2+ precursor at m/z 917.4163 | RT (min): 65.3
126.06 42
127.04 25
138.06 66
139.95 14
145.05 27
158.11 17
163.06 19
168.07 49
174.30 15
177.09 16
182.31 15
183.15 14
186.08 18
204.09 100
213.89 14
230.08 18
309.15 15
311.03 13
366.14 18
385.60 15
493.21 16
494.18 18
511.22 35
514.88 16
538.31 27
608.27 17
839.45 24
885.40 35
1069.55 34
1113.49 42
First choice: (pyro)-QGLDNPINNGPFC(cam)NYK 90%
Mass error: +1.6 ppm
Cleavages seen: 4 of 15
Protein's organism: Aspergillus oryzae
Measured neutral mass: 1832.818 Da
Residues the ladder does not order: Q1-N5, G10-K16
Peak identities:
- 493.21: b5-H2O
- 494.18: b5-NH3
- 511.22: b5
- 608.27: b6
- 885.40: y7
- 1113.49: y9

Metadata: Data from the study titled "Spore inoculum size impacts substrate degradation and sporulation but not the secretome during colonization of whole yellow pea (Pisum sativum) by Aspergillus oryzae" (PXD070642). Organisms in this study: Lathyrus oleraceus and Aspergillus oryzae RIB40. Aqueous extracts of colonized peas; SDC lysis, TCEP/CAA reduction-alkylation, Lys-C/trypsin digestion, C18 cleanup; nanoLC C18 85 min gradient, Orbitrap Exploris 480 DDA HCD, technical triplicates. Sample conditions: material: aqueous extract of colonized pea; time: 7 days; medium: whole yellow pea (solid-state fermentation). The digesting enzyme was trypsin. MS used: Orbitrap Exploris 480.